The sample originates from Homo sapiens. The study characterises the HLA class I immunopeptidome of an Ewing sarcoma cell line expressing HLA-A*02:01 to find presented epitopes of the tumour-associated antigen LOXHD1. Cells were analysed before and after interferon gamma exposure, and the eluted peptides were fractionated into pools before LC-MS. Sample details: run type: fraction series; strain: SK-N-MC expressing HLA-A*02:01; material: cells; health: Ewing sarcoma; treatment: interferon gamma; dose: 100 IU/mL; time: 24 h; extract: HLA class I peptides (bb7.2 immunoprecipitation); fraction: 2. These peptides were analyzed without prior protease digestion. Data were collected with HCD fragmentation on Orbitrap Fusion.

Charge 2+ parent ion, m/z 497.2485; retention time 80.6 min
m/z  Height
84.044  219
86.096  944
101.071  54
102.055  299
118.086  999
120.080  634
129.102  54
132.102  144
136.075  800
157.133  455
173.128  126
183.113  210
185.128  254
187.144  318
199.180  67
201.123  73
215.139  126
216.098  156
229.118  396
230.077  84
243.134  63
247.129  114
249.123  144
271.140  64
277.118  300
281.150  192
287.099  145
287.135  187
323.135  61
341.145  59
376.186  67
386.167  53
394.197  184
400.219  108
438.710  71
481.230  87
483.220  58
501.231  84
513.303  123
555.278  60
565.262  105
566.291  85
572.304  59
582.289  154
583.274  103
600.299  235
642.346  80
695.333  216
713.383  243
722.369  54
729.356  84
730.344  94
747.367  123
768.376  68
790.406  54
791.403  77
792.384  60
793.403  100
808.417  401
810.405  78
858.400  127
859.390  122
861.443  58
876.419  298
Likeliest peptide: TIDNGVFEV (0.99)
Modified residues: none
Theoretical neutral mass: 992.4815 Da
Cleavages seen: 5 of 8
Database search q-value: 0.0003
Protein: Endoplasmic reticulum chaperone BiP (HSPA5, P11021)
Position in protein: 236-244
Protein's organism: Homo sapiens
Fragment annotation: 118.086 y1 | 86.096 L/I immonium | 120.080 F immonium | 229.118 y2-H2O | 187.144 a2 | 277.118 internal FE | 102.055 E immonium | 600.299 b6 | 84.044 E-H2O immonium | 394.197 y3 | 582.289 b6-H2O | 287.099 internal DNG | 249.123 internal FE-CO | 858.400 b8-H2O | 215.139 b2 | 747.367 b7 | 859.390 b8-NH3 | 247.129 y2 | 583.274 b6-NH3 | 730.344 b7-NH3 | 729.356 b7-H2O | 230.077 internal DN | 501.231 b5 | 376.186 y3-H2O | 271.140 internal NGV | 572.304 a6 | 483.220 b5-H2O | 386.167 internal DNGV